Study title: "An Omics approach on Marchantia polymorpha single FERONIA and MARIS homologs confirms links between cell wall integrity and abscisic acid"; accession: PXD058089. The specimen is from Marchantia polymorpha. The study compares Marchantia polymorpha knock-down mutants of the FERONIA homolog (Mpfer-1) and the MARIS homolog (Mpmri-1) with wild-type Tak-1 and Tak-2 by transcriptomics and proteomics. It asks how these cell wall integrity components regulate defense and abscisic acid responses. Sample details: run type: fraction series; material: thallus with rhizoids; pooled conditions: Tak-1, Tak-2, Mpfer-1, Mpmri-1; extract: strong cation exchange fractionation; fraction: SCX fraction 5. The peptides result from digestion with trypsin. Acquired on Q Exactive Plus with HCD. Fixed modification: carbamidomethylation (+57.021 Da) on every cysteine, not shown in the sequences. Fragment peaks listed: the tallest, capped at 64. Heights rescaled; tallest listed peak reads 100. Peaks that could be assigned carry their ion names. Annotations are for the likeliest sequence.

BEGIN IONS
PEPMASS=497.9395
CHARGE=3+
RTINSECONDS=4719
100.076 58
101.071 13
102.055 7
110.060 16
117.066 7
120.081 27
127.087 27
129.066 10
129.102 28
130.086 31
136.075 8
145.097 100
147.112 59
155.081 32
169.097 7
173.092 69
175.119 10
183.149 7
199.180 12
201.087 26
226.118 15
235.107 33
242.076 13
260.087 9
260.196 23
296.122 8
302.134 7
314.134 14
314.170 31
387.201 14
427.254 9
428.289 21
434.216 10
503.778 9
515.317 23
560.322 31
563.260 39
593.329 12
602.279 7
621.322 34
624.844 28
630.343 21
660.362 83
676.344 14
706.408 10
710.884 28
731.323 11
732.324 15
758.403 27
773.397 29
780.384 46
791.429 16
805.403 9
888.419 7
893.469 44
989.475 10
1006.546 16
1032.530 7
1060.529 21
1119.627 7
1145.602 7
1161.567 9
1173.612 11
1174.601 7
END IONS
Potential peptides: unknown